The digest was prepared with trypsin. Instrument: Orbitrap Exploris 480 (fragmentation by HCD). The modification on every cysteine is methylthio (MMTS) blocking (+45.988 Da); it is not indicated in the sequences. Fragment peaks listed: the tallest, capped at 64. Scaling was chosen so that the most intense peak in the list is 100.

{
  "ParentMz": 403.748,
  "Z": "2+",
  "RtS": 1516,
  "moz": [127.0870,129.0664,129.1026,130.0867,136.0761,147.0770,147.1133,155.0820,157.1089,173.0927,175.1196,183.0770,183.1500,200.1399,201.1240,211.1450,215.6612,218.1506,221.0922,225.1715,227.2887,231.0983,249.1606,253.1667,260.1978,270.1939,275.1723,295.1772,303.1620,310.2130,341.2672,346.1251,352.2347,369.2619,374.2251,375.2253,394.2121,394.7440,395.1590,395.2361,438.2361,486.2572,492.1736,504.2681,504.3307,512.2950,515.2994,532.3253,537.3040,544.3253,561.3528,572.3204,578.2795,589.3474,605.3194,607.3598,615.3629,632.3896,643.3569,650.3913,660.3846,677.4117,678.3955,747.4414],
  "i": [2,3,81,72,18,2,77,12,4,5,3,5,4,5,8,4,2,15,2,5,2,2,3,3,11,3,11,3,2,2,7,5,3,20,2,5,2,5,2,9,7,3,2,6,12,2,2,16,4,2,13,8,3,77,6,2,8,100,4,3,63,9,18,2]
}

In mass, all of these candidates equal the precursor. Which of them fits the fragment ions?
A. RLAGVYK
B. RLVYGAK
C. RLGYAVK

RLVYGAK, option B. Matched b and y ions by option: 6 for A, 12 for B and 5 for C.

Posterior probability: 99%
Peaks accounted for: 129.0664 -> internal-GA | 129.1026 -> y1-H2O | 130.0867 -> y1-NH3 | 136.0761 -> imm(Y) | 147.1133 -> y1 | 200.1399 -> y2-H2O | 201.1240 -> y2-NH3 | 218.1506 -> y2 | 221.0922 -> internal-YG | 253.1667 -> b2-NH3 | 270.1939 -> b2 | 275.1723 -> y3 | 295.1772 -> b5++ | 341.2672 -> a3 | 352.2347 -> b3-NH3 | 369.2619 -> b3 | 394.7440 -> parent-H2O++ | 395.2361 -> parent-NH3++ | 438.2361 -> y4 | 504.3307 -> a4 | 515.2994 -> b4-NH3 | 532.3253 -> b4 | 537.3040 -> y5 | 561.3528 -> a5 | 572.3204 -> b5-NH3 | 589.3474 -> b5 | 632.3896 -> a6 | 643.3569 -> b6-NH3 | 650.3913 -> y6 | 660.3846 -> b6